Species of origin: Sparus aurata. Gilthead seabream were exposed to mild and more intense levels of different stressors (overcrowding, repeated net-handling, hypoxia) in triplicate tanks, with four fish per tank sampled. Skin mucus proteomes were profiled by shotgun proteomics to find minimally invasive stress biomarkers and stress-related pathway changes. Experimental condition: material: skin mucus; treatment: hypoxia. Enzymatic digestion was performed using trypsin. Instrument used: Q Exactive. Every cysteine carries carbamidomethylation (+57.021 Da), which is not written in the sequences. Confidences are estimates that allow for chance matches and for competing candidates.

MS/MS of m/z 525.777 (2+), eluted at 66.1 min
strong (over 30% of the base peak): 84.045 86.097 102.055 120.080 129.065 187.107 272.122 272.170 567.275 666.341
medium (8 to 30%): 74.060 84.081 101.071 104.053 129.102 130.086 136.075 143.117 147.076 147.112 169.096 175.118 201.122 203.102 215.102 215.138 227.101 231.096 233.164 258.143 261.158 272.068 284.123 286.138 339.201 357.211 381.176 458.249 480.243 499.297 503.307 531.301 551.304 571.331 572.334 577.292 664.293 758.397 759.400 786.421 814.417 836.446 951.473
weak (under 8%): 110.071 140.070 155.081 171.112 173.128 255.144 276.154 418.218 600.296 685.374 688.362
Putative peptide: VDGLVSGFEK (0.99)
Elemental formula: C47H75N11O16
Theoretical neutral mass: 1049.5393 Da
Share of listed intensity explained: 50%
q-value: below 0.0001
Organism: Sparus aurata
Residues whose order the peaks leave open: G7-F8
Explained peaks: E-H2O immonium = 84.045 | K-NH3 immonium = 84.081 | L/I immonium = 86.097 | E immonium = 102.055 | F immonium = 120.080 | y(1)-H2O = 129.102 | y(1)-NH3 = 130.086 | y(1) = 147.112 | a(2) = 187.107 | b(2) = 215.102 | y(2)-H2O = 258.143 | b(3) = 272.122 | y(2) = 276.154 | int. DGL = 286.138 | int. GLVS = 357.211 | y(4) = 480.243 | y(5) = 567.275 | y(6) = 666.341 | y(8) = 836.446 | y(9) = 951.473